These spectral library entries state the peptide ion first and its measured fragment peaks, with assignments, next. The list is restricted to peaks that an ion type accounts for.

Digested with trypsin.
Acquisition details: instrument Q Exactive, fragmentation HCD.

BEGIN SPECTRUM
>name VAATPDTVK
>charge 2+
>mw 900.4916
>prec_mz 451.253
      M/Z    I(rel) Annotation
-----------------------------
   70.066        17    imm. P
   72.082       100    imm. V
   74.061        14    imm. T
   84.081        54 imm. K-NH3
   88.040         7    imm. D
  129.102        27    y1-H2O
  130.086         8    y1-NH3
  143.118        61        a2
  147.113        13        y1
  171.113        48        b2
  173.092         8 internal AT
  242.149         7        b3
  244.130         5 internal AAT
  280.158         4     y5 2+
  347.228         6        y3
  357.192         4 y7-H2O 2+
  392.712         6 y8-H2O 2+
  559.307        32        y5
  660.359         9        y6
  713.374         5    y7-H2O
  731.391        31        y7
  802.431        21        y8
END SPECTRUM
Match probability: 0.99

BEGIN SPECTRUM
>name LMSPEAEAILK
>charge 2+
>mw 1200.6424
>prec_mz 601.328
      M/Z    I(rel) Annotation
-----------------------------
   86.097        52  imm. L/I
  104.053         6    imm. M
  129.102        16    y1-H2O
  147.113        13        y1
  157.097        10 internal SP-CO
  185.092        11 internal SP
  217.137       100        a2
  219.079         8 internal MS
  227.102         6 internal PE
  245.131        58        b2
  260.197        11        y2
  332.163        18        b3
  427.181         6 internal PEAE
  435.749        75     y8 2+
  444.317         9        y4
  470.262        22 y9-H2O 2+
  479.265        30     y9 2+
  498.219         7 internal PEAEA
  611.304        10 internal PEAEAI
  644.398        19        y6
  773.440        21        y7
  870.492        52        y8
  957.523        67        y9
END SPECTRUM
Match probability: 0.99